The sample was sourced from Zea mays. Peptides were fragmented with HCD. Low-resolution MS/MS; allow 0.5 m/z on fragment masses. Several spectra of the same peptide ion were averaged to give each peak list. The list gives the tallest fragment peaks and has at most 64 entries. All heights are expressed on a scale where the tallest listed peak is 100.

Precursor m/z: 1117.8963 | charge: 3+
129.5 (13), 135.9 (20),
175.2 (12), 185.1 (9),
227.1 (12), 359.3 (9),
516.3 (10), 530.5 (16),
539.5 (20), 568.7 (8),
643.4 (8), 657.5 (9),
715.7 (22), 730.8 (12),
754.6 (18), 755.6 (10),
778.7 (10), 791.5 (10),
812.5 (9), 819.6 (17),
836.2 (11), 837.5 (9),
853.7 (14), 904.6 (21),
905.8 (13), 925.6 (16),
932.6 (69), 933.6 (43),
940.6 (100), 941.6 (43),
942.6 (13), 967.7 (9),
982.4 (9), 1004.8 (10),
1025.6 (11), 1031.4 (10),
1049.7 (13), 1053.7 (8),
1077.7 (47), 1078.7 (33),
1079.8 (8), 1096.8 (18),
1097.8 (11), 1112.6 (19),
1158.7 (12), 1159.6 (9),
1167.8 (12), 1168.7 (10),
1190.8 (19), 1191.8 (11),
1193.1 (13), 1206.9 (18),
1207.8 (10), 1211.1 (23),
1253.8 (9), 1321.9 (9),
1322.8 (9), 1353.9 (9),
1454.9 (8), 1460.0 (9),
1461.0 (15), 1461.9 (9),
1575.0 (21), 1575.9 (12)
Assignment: RLEAVSYIPEYSSADDTTYIHPEILELAR (firm)
Formula: C150H231N37O50 | Monoisotopic mass: 3350.6671 Da | Matched intensity: 54% | Bonds covered: 14 of 28 | Protein match: Alpha-copaene synthase (TPS8, Q29VN3) | Position in protein: 191-219 | Organism: Zea mays
Identified fragments:
m/z 175.2: y1
m/z 359.3: y3
m/z 940.6: y8
m/z 1077.7: y9
m/z 539.5: y9++
m/z 1190.8: y10
m/z 1353.9: y11
m/z 1454.9: y12
m/z 778.7: y13++
m/z 836.2: y14++
m/z 135.9: b2++
m/z 819.6: b7
m/z 932.6: b8
m/z 1158.7: b10
m/z 1321.9: b11
m/z 1206.9: b21++
m/z 791.5: a7
m/z 904.6: a8
m/z 933.6: b8 isotope
m/z 941.6: y8 isotope
m/z 1078.7: y9 isotope
m/z 1159.6: b10 isotope
m/z 1191.8: y10 isotope
m/z 1322.8: b11 isotope